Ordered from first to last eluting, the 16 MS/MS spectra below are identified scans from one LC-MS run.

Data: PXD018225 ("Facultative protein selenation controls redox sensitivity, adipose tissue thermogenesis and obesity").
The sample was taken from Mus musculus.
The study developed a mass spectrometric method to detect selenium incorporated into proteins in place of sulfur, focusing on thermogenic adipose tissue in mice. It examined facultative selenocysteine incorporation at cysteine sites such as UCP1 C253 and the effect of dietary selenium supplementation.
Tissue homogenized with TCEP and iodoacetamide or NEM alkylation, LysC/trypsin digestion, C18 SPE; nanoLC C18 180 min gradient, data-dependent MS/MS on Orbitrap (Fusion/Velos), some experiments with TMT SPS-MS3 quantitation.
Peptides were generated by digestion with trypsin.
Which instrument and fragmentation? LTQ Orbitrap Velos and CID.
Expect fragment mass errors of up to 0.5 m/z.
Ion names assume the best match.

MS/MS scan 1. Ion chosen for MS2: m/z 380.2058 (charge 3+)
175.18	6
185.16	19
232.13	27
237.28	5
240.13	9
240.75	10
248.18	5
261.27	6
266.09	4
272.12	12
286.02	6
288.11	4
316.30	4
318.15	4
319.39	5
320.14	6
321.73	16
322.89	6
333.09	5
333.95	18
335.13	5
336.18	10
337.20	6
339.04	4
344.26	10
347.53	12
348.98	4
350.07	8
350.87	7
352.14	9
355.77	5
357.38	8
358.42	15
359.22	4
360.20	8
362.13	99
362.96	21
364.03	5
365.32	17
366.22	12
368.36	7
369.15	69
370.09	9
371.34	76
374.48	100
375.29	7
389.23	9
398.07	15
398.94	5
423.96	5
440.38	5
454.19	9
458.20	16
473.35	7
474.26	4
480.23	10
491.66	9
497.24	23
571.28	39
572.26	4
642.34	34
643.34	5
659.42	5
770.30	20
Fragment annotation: 175.18: y1+, 185.16: y3++, 232.13: y2+, 352.14: y3-NH3+, 369.15: y3+, 370.09: y3+ M+1, 374.48: precursor-H2O+++, 454.19: b5++, 458.20: b1+, 480.23: y4-NH3+, 497.24: y4+, 571.28: b2+, 572.26: b2+ M+1, 642.34: b3+, 643.34: b3+ M+1, 770.30: b4+
Hits:
1. [+229.1629]-C[+125.0477]LAQHGR - 99%

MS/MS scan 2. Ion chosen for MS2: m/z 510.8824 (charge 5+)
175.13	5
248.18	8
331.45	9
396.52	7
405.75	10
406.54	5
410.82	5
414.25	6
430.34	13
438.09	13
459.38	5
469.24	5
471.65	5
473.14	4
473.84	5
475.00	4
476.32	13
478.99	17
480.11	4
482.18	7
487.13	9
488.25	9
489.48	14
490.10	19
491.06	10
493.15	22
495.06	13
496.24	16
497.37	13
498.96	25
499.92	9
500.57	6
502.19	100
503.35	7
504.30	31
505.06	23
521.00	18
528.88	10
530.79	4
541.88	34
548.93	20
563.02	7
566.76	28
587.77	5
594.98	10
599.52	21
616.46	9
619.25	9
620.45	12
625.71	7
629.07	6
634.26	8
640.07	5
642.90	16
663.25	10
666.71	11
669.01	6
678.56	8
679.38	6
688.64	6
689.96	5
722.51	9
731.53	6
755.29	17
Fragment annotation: 175.13: y1+, 430.34: y4+, 504.30: y14+++, 521.00: b9++, 563.02: y11++, 616.46: y6+, 619.25: y18+++, 620.45: y12++, 642.90: y19+++
Hits:
1. [+229.1629]-RPAAAASADRDDRGPPTSVAALR - 99%

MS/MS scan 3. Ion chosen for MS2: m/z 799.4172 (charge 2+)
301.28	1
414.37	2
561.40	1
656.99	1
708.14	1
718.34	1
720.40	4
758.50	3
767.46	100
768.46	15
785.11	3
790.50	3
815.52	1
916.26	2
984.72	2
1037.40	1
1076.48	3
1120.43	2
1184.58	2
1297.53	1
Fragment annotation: 301.28: b1+, 414.37: b2+, 561.40: b3+, 790.50: precursor-H2O++, 815.52: b6-H2O+, 1076.48: b8+
Hits:
1. [+229.1629]-AIFGSQNEM[+15.9949]VTR - 90%

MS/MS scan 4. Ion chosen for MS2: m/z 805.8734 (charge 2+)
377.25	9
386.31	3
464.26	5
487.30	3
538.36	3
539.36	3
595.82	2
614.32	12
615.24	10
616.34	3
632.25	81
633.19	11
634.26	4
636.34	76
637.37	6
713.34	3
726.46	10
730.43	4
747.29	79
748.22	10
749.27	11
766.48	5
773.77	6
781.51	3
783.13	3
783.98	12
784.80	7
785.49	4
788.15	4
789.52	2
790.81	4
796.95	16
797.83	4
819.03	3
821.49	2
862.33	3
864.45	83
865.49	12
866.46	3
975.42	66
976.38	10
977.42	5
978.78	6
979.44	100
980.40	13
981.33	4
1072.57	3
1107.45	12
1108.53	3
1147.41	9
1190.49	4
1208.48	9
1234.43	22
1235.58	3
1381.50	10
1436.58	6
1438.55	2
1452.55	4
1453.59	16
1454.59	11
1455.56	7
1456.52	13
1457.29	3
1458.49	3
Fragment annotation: 377.25: b1+, 464.26: b2+, 614.32: y4-H2O+, 632.25: y4+, 633.19: y4+ M+1, 636.34: b4+, 637.37: b4+ M+1, 747.29: y5+, 748.22: y5+ M+1, 749.27: b5+, 796.95: precursor-H2O++, 862.33: y6+, 864.45: b6+, 865.49: b6+ M+1, 975.42: y7+, 976.38: y7+ M+1, 979.44: b7+, 980.40: b7+ M+1, 1107.45: b8+, 1108.53: b8+ M+1, 1147.41: y9+, 1190.49: b9-H2O+, 1208.48: b9+, 1234.43: y10+, 1235.58: y10+ M+1, 1436.58: b10+
Hits:
1. [+229.1629]-FSGDLDDQTC[+125.0477]R - 99%

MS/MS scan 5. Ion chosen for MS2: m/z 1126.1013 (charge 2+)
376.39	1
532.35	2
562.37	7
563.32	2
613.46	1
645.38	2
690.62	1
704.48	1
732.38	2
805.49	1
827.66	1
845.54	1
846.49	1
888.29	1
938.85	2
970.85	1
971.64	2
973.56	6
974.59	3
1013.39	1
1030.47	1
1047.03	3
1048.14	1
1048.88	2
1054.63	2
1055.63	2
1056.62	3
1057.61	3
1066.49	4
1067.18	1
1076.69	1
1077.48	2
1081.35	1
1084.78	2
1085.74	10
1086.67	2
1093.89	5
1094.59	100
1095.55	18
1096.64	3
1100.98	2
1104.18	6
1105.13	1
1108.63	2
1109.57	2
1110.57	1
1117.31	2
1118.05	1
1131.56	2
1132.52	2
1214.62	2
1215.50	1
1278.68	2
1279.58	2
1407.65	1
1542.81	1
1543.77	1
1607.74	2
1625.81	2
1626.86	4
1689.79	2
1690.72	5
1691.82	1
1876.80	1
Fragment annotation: 562.37: y2+, 563.32: y2+ M+1, 973.56: b7+, 974.59: b7+ M+1, 1131.56: y7+, 1689.79: b13+
Hits:
1. [+229.1629]-SQSLSLQM[+15.9949]PTQQDWK[+229.1629] - 90%

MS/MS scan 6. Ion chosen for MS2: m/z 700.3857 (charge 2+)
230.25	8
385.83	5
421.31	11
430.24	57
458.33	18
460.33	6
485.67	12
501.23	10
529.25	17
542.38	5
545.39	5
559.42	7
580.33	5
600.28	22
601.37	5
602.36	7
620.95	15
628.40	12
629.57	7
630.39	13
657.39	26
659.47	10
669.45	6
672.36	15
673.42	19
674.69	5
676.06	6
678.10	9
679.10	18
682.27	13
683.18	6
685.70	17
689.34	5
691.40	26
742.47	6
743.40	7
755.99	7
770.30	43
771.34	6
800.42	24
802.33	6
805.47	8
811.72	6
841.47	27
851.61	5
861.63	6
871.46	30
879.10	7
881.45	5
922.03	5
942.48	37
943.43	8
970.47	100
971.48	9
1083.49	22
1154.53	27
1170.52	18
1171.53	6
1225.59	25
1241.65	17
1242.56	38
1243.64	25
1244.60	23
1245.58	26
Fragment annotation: 430.24: y4+ or a1+, 458.33: b1+, 501.23: a2+, 529.25: b2+, 559.42: y5+, 600.28: b3+, 601.37: b3+ M+1, 630.39: y6+, 657.39: b4+, 691.40: precursor-H2O++, 742.47: a5+, 743.40: y7+, 770.30: b5+, 771.34: b5+ M+1, 800.42: y8+, 841.47: b6+, 871.46: y9+, 942.48: y10+, 943.43: y10+ M+1, 970.47: b7+, 971.48: b7+ M+1, 1083.49: b8+, 1154.53: b9+, 1225.59: b10+
Hits:
1. [+229.1629]-C[+125.0477]AAGLAELAAR - 99%

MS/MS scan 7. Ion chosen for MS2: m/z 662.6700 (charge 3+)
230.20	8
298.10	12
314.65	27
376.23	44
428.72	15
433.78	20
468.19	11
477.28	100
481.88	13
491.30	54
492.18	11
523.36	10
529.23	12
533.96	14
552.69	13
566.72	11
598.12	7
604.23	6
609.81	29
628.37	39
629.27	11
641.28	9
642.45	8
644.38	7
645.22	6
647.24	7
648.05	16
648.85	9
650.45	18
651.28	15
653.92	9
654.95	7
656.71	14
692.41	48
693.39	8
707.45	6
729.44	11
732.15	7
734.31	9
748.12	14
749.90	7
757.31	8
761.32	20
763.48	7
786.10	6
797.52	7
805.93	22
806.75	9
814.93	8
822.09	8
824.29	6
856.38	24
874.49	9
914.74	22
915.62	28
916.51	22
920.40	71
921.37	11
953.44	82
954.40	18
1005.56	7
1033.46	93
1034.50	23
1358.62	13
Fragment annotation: 314.65: y3++, 376.23: y1+, 428.72: y4++, 468.19: y5-H2O++, 477.28: y5++, 491.30: y2+, 492.18: y2+ M+1, 529.23: b3+, 533.96: y6++, 628.37: y3+, 629.27: y3+ M+1, 648.05: y7++, 656.71: precursor-H2O+++, 692.41: b4+, 693.39: b4+ M+1, 729.44: y8++, 748.12: b9++, 786.10: y9++, 805.93: b10++, 856.38: y4+, 920.40: b5+, 921.37: b5+ M+1, 953.44: y5+, 954.40: y5+ M+1, 1033.46: b6+, 1034.50: b6+ M+1, 1358.62: b8+
Hits:
1. [+229.1629]-GELYC[+125.0477]LPC[+125.0477]HDK[+229.1629] - 99%

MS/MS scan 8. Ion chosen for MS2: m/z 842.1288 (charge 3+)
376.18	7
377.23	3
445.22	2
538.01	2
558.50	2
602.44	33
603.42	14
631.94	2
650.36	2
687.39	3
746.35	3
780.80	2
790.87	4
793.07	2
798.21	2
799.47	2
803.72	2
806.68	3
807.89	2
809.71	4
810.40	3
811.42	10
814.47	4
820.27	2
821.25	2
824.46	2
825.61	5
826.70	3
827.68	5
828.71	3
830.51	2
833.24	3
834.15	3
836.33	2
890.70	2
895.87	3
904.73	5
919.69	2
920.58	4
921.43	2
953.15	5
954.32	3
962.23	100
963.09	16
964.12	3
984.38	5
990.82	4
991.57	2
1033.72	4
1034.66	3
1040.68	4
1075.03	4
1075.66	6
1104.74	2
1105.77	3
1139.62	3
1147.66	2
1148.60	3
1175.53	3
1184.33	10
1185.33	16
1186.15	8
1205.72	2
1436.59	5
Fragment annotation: 376.18: y1+, 445.22: b2+, 558.50: b3+, 602.44: y3+, 603.42: y3+ M+1, 687.39: b4+, 919.69: y11++, 962.23: b12++, 1040.68: y13++, 1104.74: y14++
Hits:
1. [+229.1629]-SQIEFSLC[+125.0477]TSK[+229.1629]DPEK[+229.1629] - 99%

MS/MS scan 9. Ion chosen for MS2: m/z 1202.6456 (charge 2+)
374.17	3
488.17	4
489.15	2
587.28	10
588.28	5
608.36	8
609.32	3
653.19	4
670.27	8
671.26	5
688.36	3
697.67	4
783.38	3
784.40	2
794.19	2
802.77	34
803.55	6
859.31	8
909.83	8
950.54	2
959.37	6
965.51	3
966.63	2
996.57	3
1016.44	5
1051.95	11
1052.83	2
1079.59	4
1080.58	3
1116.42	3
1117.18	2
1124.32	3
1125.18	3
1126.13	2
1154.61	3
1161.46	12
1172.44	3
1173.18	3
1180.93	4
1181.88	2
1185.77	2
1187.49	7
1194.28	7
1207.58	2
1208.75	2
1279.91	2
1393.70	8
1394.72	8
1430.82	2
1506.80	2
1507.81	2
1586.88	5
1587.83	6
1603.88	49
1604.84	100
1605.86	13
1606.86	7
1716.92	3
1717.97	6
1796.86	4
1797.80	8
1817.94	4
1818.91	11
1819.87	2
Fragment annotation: 488.17: b4+, 587.28: b5+, 588.28: b5+ M+1, 608.36: y6+, 609.32: y6+ M+1, 670.27: b6-H2O+, 688.36: b6+, 697.67: y10++, 783.38: b7-H2O+, 802.77: y12++, 909.83: y14++, 965.51: y7+, 966.63: y7+ M+1, 1051.95: y17++, 1079.59: y8+, 1080.58: y8+ M+1, 1116.42: y18++, 1393.70: y10+, 1394.72: y10+ M+1, 1586.88: y12-NH3+, 1603.88: y12+, 1716.92: y13+, 1796.86: b13+, 1817.94: y14+
Hits:
1. [+42.0106]-MEANVTIPIWQNK[+229.1629]PHGAAR - 99%

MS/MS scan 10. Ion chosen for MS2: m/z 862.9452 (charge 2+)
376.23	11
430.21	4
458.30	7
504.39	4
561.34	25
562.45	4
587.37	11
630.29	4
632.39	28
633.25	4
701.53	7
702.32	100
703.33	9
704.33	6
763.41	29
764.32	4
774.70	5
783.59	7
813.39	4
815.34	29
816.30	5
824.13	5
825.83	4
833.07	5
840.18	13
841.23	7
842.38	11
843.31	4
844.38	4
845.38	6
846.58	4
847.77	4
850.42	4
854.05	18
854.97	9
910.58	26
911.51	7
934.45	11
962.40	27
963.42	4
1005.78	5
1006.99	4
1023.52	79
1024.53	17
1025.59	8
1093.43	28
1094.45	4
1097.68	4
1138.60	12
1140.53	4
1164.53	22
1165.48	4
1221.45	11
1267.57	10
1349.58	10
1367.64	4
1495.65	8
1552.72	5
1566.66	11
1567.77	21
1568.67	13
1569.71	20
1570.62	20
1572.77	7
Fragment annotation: 376.23: y1+, 430.21: a1+, 458.30: b1+, 504.39: y2+, 561.34: y3+, 562.45: y3+ M+1, 587.37: b2+, 632.39: y4+, 633.25: y4+ M+1, 702.32: b3+, 703.33: b3+ M+1, 763.41: y5+, 764.32: y5+ M+1, 815.34: b4+, 816.30: b4+ M+1, 854.05: precursor-H2O++, 910.58: y6+, 911.51: y6+ M+1, 934.45: a5+, 962.40: b5+, 963.42: b5+ M+1, 1023.52: y7+, 1024.53: y7+ M+1, 1093.43: b6+, 1094.45: b6+ M+1, 1138.60: y8+, 1164.53: b7+, 1165.48: b7+ M+1, 1221.45: b8+, 1267.57: y9+, 1349.58: b9+
Hits:
1. [+229.1629]-C[+125.0477]EDLFMAGQK[+229.1629] - 99%

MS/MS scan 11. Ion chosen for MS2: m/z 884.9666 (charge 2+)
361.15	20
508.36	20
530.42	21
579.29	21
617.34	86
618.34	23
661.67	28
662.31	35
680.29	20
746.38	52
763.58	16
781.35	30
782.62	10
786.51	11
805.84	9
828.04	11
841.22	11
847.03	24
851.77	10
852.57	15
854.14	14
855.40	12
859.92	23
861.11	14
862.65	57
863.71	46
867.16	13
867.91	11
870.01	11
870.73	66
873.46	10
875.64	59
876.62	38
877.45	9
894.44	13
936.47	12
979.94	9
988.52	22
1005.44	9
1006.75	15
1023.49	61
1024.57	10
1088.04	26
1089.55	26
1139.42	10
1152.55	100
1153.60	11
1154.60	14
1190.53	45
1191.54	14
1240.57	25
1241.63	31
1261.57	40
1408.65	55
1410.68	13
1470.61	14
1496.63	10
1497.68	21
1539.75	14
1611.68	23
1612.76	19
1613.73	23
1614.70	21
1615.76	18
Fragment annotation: 361.15: b1+, 508.36: b2+, 579.29: b3+, 617.34: y5+, 618.34: y5+ M+1, 662.31: b4-H2O+, 680.29: b4+, 746.38: y6+, 781.35: b5+, 894.44: b6+, 988.52: y8+, 1005.44: b7-H2O+, 1023.49: b7+, 1024.57: b7+ M+1, 1089.55: y9+, 1152.55: b8+, 1153.60: b8+ M+1, 1190.53: y10+, 1191.54: y10+ M+1, 1261.57: y11+, 1408.65: y12+
Hits:
1. [+229.1629]-MFATTLEEPTMLR - 99%

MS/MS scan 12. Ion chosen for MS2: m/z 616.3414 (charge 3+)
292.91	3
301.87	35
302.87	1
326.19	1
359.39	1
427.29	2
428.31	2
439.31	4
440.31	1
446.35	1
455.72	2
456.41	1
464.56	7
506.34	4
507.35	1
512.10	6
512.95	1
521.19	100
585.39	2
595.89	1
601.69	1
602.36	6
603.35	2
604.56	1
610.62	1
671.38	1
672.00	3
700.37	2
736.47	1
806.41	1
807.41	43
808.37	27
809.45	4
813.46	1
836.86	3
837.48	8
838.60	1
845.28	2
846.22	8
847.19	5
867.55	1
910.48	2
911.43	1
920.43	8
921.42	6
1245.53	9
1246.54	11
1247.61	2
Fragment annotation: 301.87: y5++, 464.56: y8++, 506.34: b2+, 507.35: b2+ M+1, 521.19: y9++, 602.36: y5+, 603.35: y5+ M+1, 700.37: y6-NH3+, 807.41: b4+, 808.37: b4+ M+1, 836.86: b12++, 910.48: y8-NH3+, 911.43: y8-NH3+ M+1, 920.43: b5+, 921.42: b5+ M+1, 1245.53: b8+
Hits:
1. [+229.1629]-FEWDLPLDGTLRR - 99%

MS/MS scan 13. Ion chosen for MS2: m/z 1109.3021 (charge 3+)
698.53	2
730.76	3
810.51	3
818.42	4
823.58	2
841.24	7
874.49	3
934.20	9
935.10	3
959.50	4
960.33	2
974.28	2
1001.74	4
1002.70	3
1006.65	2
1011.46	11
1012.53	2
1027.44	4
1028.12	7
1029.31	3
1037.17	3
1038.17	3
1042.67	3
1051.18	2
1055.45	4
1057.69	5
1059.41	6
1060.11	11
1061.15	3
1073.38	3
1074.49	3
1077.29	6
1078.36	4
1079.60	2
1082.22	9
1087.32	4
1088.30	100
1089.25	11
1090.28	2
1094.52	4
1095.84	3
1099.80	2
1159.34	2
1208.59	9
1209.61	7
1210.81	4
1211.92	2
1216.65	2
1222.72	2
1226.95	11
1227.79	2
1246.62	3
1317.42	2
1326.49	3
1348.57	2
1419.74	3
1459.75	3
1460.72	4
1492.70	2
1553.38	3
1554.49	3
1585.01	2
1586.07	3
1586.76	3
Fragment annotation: 874.49: b6+, 934.20: y13++, 1060.11: b13++, 1088.30: b14++, 1208.59: y9+, 1209.61: y9+ M+1, 1226.95: y16++, 1459.75: b9+
Hits:
1. [+229.1629]-LGM[+15.9949]IVDK[+229.1629]IDADK[+229.1629]DGFVTEGELK[+229.1629] - 90%

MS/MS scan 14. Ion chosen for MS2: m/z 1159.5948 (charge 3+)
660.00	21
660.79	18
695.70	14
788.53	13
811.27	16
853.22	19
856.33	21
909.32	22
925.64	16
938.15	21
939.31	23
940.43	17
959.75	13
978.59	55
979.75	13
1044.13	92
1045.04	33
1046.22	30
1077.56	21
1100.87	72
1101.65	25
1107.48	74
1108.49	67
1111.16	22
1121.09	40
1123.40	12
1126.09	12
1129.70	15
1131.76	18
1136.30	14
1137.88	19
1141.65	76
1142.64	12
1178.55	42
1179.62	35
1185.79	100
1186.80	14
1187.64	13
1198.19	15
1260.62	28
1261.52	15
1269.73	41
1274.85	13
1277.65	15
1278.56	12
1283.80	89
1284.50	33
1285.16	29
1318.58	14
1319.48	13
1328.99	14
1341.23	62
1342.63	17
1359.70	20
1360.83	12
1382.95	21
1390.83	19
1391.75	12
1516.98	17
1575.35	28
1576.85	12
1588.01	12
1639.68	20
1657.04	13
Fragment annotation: 660.00: b8++, 788.53: b10++, 909.32: b12++, 938.15: b13++, 939.31: y8+, 940.43: y8+ M+1, 1044.13: b15++, 1100.87: b16++, 1107.48: y10+, 1137.88: y21++, 1178.55: y11+, 1179.62: y11+ M+1, 1185.79: b18++, 1260.62: b20-H2O++ or y12-NH3+, 1269.73: b20++, 1277.65: y12+, 1278.56: y12+ M+1, 1318.58: b8+, 1319.48: b8+ M+1, 1382.95: b22++, 1390.83: y13+, 1391.75: y13+ M+1, 1588.01: b26++
Hits:
1. [+229.1629]-RETVFC[+125.0477]LDEQELGPDLVAPAPELPAEQR - 90%

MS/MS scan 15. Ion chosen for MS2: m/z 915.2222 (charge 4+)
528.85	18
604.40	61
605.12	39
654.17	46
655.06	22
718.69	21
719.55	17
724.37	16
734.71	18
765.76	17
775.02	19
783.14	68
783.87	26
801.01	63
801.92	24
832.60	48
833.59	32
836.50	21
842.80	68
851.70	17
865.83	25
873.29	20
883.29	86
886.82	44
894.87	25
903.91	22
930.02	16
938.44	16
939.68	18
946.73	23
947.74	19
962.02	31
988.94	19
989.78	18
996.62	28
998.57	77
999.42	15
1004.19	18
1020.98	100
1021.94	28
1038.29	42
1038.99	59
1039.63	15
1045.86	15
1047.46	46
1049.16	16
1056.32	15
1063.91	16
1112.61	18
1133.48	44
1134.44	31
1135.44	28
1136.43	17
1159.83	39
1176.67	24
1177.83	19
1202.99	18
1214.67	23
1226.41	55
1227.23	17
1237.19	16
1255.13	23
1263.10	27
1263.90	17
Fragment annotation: 604.40: y6++, 654.17: y7++, 724.37: b4-H2O+, 783.14: y9++, 801.01: b12-H2O++, 832.60: y3+, 833.59: y3+ M+1, 842.80: y18+++, 873.29: b5+, 883.29: b13++ or y11++, 1020.98: y13++, 1047.46: b16++, 1056.32: y14++, 1133.48: b7+, 1134.44: b7+ M+1, 1176.67: b18++, 1214.67: y17++, 1226.41: b19++, 1263.10: y18++
Hits:
1. [+229.1629]-AMFYMMEPSETAFQTVEEVPDYVK[+229.1629]K[+229.1629] - 99%

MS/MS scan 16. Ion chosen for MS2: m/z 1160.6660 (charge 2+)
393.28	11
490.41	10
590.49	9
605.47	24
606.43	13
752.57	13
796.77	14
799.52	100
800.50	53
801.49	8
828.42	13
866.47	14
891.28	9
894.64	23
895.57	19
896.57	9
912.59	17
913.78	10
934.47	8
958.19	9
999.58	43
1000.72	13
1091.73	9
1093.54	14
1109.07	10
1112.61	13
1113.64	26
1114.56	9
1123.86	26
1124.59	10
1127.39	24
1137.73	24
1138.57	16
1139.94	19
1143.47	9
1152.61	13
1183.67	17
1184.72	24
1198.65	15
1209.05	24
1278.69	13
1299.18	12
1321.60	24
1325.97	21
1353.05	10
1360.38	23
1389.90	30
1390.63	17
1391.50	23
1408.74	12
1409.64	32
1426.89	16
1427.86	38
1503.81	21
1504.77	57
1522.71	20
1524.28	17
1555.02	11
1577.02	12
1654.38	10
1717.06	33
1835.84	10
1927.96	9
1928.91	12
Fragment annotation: 393.28: b1+, 490.41: y2+ or b2+, 605.47: b3+, 752.57: b4+, 799.52: y5+, 800.50: y5+ M+1, 866.47: a6+, 894.64: b6+, 912.59: y6+, 913.78: y6+ M+1, 999.58: y7+, 1000.72: y7+ M+1, 1112.61: y8+, 1137.73: b8+, 1138.57: b8+ M+1, 1152.61: precursor-NH3++, 1183.67: y9+, 1408.74: b11+, 1426.89: y11+, 1503.81: b12-H2O+
Hits:
1. [+229.1629]-YPDFAAGWALSIPLVNK[+229.1629] - 99%